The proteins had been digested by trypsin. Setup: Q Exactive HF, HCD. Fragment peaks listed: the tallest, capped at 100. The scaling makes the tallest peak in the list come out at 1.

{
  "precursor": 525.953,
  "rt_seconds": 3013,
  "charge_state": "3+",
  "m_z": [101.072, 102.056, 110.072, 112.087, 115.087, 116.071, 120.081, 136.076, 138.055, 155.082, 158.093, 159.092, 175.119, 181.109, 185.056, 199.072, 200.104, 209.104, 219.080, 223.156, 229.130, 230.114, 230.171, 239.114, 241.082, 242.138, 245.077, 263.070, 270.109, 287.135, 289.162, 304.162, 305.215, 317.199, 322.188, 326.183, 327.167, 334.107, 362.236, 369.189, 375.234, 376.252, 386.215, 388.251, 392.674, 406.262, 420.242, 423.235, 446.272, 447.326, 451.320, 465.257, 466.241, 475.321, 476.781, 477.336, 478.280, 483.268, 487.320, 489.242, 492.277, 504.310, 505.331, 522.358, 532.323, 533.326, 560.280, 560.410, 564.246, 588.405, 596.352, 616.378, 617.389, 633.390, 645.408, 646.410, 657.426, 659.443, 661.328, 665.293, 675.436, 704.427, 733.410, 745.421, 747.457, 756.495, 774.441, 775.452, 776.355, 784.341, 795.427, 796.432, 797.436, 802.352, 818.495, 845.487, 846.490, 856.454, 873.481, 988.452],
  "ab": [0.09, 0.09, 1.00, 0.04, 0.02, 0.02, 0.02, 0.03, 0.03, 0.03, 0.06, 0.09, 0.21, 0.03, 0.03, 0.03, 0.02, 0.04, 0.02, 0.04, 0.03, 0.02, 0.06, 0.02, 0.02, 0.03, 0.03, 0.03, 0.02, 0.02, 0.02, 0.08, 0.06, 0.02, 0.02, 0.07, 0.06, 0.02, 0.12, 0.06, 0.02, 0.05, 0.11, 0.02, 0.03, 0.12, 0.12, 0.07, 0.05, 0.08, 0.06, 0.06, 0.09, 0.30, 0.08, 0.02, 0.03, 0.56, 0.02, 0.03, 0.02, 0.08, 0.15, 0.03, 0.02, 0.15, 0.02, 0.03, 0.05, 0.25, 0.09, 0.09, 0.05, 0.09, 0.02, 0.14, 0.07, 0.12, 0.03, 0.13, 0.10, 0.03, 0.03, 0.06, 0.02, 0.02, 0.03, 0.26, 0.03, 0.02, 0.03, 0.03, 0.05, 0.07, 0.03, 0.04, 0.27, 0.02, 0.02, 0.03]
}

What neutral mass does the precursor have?
1574.837 Da, calculated as (m/z − 1.00728) × 3.

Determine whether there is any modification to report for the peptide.
Yes. Modification(s): a TMTpro tag on the N-terminus.

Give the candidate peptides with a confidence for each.
(+304.21)-GLLSVHTMEER, probability 99%

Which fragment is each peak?
102.056	E immonium
110.072	H immonium
112.087	R-NH3 immonium
158.093	y1-NH3
175.119	y1
287.135	y2-NH3
304.162	y2
305.215	whole tag
362.236	b1
392.674	y6-H2O 2+
447.326	a2
475.321	b2
560.410	a3
564.246	y4
588.405	b3
657.426	b4-H2O
665.293	y5
675.436	b4
756.495	b5-H2O
784.341	y6-H2O
802.352	y6
988.452	y8

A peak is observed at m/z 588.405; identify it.
You are looking at b3 at m/z 588.405, which corresponds to the first 3 residues (GLL), charge 1+.

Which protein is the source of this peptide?
CobW C-terminal domain-containing protein (At1g80480, A0A654ESB2), residues 385 to 395 (other genes whose proteins hold it: 2).

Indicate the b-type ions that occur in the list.
b1, b2, b3 and b4.

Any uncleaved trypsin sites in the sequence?
No.